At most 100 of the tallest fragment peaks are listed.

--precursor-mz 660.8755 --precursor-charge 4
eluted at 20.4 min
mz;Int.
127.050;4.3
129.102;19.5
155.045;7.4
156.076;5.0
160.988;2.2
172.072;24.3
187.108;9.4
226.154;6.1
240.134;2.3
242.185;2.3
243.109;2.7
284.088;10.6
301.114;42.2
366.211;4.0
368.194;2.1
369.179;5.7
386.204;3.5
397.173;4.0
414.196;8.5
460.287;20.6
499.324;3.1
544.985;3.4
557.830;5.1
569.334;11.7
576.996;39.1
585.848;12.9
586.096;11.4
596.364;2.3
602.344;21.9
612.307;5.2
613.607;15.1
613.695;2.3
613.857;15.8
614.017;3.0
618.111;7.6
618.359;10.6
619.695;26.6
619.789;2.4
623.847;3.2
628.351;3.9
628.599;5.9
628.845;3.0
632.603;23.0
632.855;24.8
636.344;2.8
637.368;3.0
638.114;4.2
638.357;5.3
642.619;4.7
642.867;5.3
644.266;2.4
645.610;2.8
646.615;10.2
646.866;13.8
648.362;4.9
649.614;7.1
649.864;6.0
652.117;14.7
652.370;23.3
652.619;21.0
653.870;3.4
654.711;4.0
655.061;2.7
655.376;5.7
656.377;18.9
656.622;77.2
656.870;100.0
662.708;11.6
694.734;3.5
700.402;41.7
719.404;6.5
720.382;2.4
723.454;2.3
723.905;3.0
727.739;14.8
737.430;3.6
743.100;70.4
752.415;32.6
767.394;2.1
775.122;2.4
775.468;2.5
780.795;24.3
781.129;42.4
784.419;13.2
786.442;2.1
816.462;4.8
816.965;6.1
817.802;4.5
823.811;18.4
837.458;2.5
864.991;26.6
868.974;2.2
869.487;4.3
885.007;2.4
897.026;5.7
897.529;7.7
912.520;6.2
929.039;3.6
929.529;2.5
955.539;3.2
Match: GNEIKLEKPKGKDSKKERDARTL
Probability correct: 99%
Other candidates: none found
Theoretical neutral mass: 2639.4719 Da; Source protein: Nucleolin (NCL, P19338); Measured neutral mass: 2639.473 Da; Residues whose order the peaks leave open: K12-D13, S14-E17, R18-D19, A20-L23
Peaks accounted for:
- y4, 460.287
- y6^2, 366.211
- y10^2, 602.344
- y12^2, 723.905
- y13^2, 752.415
- y14^2, 816.462
- y15^2, 864.991
- y15^3, 576.996
- y16^2, 929.039
- y16^3, 619.695
- y17^3, 662.708
- y18^3, 700.402
- y19^3, 743.100
- y20^3, 780.795
- y20^4, 585.848
- y21^3, 823.811
- y21^4, 618.111
- y22^4, 646.615
- b2, 172.072
- b3, 301.114
- b4, 414.196
- b6, 655.376
- b7, 784.419
- b8, 912.520
- b10^2, 569.334
- b13^2, 719.404
- b17^2, 955.539
- b17^3, 637.368
- b19^3, 727.739
- b2-NH3, 155.045
- b3-NH3, 284.088
- b4-NH3, 397.173
- b6-NH3, 638.357
- b7-NH3, 767.394
- a4, 386.204
- parent-H2O^4, 656.377
- parent-NH3^4, 656.622
- internal KP, 226.154
- internal IK, 242.185
- internal KLEK, 499.324
- y20^4 iso1, 586.096
- y21^4 iso1, 618.359
- y22^4 iso1, 646.866
- parent-NH3^4 iso1, 656.870
- y20^3 iso1, 781.129
- y14^2 iso1, 816.965

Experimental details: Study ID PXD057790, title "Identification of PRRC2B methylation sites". The sample was taken from Homo sapiens. Experimental condition: strain: HEK 293T; extract: chymotrypsin digest. Protease used: chymotrypsin. MS2 spectra: HCD, acquired on Q Exactive.